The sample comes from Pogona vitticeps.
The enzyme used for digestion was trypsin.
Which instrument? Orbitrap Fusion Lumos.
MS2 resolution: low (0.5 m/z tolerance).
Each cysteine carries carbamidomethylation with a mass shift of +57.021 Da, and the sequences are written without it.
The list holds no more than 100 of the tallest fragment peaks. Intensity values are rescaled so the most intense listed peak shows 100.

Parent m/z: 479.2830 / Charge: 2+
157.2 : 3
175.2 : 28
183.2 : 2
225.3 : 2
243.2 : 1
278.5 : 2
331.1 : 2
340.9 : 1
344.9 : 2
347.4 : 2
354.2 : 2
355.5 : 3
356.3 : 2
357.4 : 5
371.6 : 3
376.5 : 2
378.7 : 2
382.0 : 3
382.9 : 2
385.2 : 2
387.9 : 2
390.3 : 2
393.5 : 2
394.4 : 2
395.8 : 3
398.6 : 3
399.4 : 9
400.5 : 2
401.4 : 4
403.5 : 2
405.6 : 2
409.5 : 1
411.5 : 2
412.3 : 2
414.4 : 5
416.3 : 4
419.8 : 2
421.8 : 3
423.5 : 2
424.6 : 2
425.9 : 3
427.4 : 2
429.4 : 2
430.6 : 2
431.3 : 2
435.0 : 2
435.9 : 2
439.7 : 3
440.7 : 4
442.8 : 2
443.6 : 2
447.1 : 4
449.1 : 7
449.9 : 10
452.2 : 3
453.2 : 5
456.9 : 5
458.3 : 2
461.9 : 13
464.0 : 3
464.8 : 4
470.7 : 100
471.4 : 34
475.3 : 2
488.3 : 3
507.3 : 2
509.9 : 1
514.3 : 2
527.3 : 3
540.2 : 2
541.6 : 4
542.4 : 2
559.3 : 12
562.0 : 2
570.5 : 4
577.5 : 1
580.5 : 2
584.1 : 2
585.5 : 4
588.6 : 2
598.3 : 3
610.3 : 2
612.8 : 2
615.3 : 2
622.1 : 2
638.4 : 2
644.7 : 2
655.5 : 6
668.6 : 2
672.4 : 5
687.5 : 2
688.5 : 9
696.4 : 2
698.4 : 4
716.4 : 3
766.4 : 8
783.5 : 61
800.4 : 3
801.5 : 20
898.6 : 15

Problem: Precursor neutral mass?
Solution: Evaluating 2 × (m/z − 1.00728) gives 956.551 Da.

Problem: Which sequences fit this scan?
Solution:
- RLEAGAGKR (99%)

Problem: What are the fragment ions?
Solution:
175.2	y1 +R
431.3	y4 +AGK
488.3	y5 +G
559.3	y6 +A
688.5	y7 +E
801.5	y8 +L
399.4	b3 +RLE
527.3	b5 +AG
598.3	b6 +A
655.5	b7 +G
783.5	b8 +K
157.2	y1-H2O
453.2	b4-NH3
580.5	b6-H2O
766.4	b8-NH3
470.7	p-H2O 2+
400.5	b3 isotope

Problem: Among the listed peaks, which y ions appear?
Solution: y1, y4, y5, y6, y7 and y8.

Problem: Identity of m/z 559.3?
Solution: The peak at m/z 559.3 is assigned to y6, which represents the last 6 residues (AGAGKR), charge 1+.

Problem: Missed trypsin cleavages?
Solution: Number missed: 2, directly after R1 and K8.